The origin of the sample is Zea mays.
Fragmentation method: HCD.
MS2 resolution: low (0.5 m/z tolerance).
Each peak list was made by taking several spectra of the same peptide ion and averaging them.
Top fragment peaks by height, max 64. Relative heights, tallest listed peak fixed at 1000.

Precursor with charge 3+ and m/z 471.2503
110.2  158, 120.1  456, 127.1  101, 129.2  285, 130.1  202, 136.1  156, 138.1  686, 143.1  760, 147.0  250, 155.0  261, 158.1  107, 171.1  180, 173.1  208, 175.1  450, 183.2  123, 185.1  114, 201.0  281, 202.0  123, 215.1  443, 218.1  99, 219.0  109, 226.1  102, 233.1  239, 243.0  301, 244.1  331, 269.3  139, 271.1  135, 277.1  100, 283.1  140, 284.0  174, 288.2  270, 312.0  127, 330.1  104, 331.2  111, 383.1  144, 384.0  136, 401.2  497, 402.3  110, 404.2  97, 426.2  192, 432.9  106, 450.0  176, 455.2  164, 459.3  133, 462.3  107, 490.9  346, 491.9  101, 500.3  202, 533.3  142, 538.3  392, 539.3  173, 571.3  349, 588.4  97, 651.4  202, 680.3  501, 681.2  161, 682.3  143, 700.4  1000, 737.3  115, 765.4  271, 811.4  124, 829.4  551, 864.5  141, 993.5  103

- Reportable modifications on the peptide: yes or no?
  Yes, the peptide bears oxidation on M2.

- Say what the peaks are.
  175.1 y1; 288.2 y2; 401.2 y3; 538.3 y4; 651.4 y5; 765.4 y6; 864.5 y7; 432.9 y7++; 993.5 y8; 219.0 b2; 271.1 y2-NH3; 330.1 b3-H2O; 402.3 y3 13C; 539.3 y4 13C

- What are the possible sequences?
  - AM(+15.99)EAEVNLHILR [firm]

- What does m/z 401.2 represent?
  What appears at m/z 401.2 is y3, namely the last 3 residues (ILR), charge 1+.

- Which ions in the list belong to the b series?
  b2.